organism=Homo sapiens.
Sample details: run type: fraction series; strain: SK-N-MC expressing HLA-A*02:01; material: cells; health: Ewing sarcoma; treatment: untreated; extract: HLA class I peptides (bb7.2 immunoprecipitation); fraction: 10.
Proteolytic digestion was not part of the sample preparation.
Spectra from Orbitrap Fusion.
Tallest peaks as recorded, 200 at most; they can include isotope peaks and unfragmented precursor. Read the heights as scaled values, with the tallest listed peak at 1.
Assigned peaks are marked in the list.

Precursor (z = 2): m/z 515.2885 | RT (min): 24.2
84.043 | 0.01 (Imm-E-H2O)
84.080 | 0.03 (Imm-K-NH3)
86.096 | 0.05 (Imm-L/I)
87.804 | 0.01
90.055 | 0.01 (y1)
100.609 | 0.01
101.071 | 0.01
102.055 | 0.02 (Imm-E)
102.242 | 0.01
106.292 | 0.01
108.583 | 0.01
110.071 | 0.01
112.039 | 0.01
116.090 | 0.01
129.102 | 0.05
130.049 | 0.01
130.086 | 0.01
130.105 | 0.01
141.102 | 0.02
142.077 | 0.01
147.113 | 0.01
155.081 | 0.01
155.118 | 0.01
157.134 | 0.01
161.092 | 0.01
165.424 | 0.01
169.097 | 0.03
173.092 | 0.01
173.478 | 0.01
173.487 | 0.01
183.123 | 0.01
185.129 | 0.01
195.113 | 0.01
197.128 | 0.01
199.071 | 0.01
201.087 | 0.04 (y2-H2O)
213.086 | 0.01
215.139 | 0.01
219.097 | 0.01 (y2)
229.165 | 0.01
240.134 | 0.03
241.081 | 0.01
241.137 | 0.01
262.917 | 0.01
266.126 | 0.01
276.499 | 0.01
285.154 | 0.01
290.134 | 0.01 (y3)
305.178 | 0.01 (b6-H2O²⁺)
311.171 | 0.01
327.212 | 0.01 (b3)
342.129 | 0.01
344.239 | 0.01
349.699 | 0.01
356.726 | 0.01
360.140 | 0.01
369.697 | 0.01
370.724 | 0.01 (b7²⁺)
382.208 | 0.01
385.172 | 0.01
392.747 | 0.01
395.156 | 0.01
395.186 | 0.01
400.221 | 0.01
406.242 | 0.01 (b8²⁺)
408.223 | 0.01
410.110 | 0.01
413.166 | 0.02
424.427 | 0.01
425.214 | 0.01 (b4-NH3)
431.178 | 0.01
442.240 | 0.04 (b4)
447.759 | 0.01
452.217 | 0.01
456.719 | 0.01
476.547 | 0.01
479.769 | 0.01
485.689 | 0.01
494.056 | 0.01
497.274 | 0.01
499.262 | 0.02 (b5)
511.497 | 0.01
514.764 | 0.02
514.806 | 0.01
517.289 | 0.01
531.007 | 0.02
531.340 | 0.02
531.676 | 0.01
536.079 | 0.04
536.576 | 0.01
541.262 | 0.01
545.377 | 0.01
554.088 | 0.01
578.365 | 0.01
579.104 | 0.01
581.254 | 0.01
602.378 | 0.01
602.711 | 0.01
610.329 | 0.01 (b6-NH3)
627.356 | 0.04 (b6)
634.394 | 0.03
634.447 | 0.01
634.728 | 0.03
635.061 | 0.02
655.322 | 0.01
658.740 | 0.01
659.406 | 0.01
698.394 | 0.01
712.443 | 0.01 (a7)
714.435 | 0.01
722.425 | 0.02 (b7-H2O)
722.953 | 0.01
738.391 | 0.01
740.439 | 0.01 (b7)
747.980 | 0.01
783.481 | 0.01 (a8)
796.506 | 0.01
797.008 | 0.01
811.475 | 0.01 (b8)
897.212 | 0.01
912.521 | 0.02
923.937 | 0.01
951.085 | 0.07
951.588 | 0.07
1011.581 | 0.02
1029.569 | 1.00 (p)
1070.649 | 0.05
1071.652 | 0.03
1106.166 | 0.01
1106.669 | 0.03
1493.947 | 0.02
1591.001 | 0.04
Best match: RAVDGKIAEA (90%)
Calculated monoisotopic mass: 1028.5615 Da
Precursor error: +1.0 ppm
Explained intensity: 54%
Bonds covered: 7 of 9
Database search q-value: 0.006
Species: Homo sapiens
Precursor neutral mass: 1028.562 Da
Order taken from the database: R1-V3